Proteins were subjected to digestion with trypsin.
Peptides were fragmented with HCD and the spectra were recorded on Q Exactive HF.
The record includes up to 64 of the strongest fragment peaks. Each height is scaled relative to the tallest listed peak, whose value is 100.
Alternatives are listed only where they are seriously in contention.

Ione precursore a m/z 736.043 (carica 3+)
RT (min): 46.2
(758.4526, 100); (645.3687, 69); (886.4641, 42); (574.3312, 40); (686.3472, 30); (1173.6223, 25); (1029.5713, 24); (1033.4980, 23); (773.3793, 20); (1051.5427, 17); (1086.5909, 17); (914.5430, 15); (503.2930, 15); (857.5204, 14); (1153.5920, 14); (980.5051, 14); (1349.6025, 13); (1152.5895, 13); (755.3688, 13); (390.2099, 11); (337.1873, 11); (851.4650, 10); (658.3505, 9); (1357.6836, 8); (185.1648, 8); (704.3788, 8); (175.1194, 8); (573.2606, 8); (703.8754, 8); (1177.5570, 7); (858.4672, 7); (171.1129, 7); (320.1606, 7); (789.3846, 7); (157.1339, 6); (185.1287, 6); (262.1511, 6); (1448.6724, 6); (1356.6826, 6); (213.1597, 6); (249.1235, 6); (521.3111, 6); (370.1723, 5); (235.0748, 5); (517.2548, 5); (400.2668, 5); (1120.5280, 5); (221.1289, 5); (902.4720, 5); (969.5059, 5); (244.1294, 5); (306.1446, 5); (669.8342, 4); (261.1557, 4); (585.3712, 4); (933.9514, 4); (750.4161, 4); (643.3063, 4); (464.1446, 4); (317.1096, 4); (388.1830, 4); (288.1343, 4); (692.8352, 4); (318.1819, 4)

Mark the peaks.
m/z 175.1194: y1
m/z 262.1511: y2
m/z 390.2099: y3
m/z 503.2930: y4
m/z 574.3312: y5
m/z 645.3687: y6
m/z 758.4526: y7
m/z 857.5204: y8
m/z 914.5430: y9
m/z 1029.5713: y10
m/z 1086.5909: y11
m/z 1173.6223: y12
m/z 573.2606: b5
m/z 686.3472: b6
m/z 773.3793: b7
m/z 886.4641: b8
m/z 1033.4980: b9
m/z 517.2548: b9++
m/z 1120.5280: b10
m/z 1177.5570: b11
m/z 1349.6025: b13
m/z 1448.6724: b14
m/z 755.3688: b7-H2O
m/z 969.5059: b9-CH4SO
m/z 658.3505: a6
m/z 858.4672: a8
m/z 157.1339: internal-LA-CO
m/z 185.1287: internal-LA
m/z 185.1648: internal-VL-CO
m/z 213.1597: internal-VL
m/z 235.0748: internal-M(ox)S
m/z 317.1096: internal-SGN(deam)G

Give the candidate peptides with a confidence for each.
- SAEREISLM(ox)SGN(deam)GVLAALQSR (prob. 99%)

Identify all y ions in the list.
y1, y2, y3, y4, y5, y6, y7, y8, y9, y10, y11 and y12.

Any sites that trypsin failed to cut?
Yes, 1; the enzyme did not cut after R4.

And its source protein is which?
D-alanine--D-alanine ligase (ddl, Q0K6M6), residues 25 to 45.

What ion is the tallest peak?
The annotation at m/z 758.4526 is y7, which stands for the last 7 residues (LAALQSR), charge 1+.